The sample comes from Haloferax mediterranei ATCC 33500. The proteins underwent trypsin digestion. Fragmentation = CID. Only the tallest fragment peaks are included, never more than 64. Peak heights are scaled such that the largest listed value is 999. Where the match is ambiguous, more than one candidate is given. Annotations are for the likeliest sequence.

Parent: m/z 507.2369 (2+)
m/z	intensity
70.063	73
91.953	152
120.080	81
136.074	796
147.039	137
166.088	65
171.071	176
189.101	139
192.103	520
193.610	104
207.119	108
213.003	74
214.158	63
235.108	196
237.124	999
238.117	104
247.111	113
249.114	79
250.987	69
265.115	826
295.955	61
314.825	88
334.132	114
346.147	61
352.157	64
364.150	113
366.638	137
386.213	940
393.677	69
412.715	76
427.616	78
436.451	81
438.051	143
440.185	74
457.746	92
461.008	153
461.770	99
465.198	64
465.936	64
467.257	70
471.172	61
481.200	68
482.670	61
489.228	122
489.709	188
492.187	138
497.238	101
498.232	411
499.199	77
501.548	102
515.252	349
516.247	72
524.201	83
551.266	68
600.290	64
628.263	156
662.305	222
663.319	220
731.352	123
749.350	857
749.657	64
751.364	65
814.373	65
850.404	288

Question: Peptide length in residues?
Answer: Residue count: 9.

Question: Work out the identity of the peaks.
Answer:
  237.124 a2
  386.213 y4
  749.350 y7
  265.115 b2
  136.074 immonium Y
  498.232 parent-H2O 2+
  515.252 y5
  850.404 y8
  235.108 int. SF
  628.263 b5
  731.352 y7-H2O
  334.132 b3-H2O
  364.150 int. SFE
  247.111 b2-H2O
  193.610 y4 2+
  497.238 y5-H2O
  120.080 immonium F
  70.063 immonium P
  481.200 b4-H2O
  465.198 int. TSFE
  352.157 b3

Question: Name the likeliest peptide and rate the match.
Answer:
  YTSFEPGGR	0.95

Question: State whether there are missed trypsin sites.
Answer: No missed sites.